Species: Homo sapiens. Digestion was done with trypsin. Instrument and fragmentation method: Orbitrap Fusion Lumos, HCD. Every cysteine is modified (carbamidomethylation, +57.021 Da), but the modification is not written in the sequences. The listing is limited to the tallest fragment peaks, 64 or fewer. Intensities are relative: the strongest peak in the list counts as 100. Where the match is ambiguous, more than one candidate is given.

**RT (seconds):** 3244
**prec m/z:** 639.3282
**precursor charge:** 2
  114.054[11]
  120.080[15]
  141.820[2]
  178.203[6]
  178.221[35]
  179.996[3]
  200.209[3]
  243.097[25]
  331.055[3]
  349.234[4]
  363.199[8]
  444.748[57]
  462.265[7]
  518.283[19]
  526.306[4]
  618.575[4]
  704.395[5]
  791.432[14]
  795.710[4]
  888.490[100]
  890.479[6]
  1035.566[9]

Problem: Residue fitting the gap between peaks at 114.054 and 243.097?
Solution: Observed 129.043, residue mass 129.043, matched to glutamate (E).

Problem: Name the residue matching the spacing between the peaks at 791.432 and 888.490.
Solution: Gap 97.058: proline (P), residue mass 97.053.

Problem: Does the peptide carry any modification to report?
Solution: Yes, report acetylation on the N-terminus and a diglycine remnant of ubiquitin on K6.

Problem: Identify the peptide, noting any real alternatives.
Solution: (+42.01)-AEFPSK(+114.04)VSTR
Confidence: high, 99%
Other possibilities: none found

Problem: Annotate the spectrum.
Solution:
888.490  y7+
444.748  y7++
243.097  b2+
518.283  y8++
120.080  F immonium
791.432  y6+
114.054  b1+
1035.566  y8+
363.199  y3+
462.265  y4+
704.395  y5+

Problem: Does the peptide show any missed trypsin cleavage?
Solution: No site was missed.

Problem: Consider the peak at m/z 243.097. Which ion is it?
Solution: m/z 243.097 is due to b2+, that is, the first 2 residues (AE), charge 1+.

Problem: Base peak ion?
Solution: m/z 888.490 is assigned as y7+, that is, the last 7 residues (PSKVSTR), charge 1+.